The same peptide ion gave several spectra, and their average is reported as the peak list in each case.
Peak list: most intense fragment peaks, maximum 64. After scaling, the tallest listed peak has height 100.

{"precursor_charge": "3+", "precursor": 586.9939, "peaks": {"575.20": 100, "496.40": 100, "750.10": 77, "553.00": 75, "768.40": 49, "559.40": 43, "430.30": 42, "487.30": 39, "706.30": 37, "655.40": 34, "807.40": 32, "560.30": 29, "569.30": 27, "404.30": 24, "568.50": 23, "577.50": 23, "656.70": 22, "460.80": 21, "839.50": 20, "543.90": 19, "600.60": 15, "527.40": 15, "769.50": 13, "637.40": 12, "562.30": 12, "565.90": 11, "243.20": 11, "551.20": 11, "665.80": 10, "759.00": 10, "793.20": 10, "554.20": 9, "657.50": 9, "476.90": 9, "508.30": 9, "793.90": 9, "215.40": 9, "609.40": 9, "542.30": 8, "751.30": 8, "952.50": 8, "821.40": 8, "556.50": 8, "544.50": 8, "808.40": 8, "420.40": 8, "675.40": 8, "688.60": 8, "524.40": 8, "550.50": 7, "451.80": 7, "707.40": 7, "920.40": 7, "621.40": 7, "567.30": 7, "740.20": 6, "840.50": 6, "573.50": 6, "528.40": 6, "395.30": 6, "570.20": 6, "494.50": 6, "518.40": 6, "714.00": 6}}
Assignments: 430.30 [y4], 559.40 [y5 +E], 706.30 [y6 +M[Oxidation]], 807.40 [y7 +T], 404.30 [y7^2], 920.40 [y8 +L], 460.80 [y8^2], 496.40 [y9^2 +A], 553.00 [y10^2 +L], 609.40 [y11^2 +L], 759.00 [y14^2 +SVL], 243.20 [b2 +LE], 542.30 [b5 +SVL], 655.40 [b6 +L], 768.40 [b7 +L], 839.50 [b8 +A], 420.40 [b8^2], 952.50 [b9 +L], 476.90 [b9^2], 527.40 [b10^2 +T], 714.00 [b13^2 +M[Oxidation]EP], 793.20 [b15^2 +AS], 451.80 [y8-18^2], 543.90 [y10-18^2], 524.40 [b5-18], 637.40 [b6-18], 518.40 [b10-18^2], 665.80 [y12^2 or b12^2], 707.40 [y6+i], 769.50 [b7+i], 808.40 [y7+i], 840.50 [b8+i]
Best hit: LESVLLLALTM[Oxidation]EPASR
Estimated probability: 0.99
PTMs: oxidation on M11
Chemical formula: C77H135N19O25S
Monoisotopic mass: 1757.9597 Da
Cleavages seen: 11 of 15
Protein: Fatty acid synthase subunit alpha (fas2, Q10289)
Position in protein: 261-276
Species: Schizosaccharomyces pombe

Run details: This sample is of Schizosaccharomyces pombe origin. Precursors were fragmented using CID. Fragment m/z values are accurate only to about 0.5.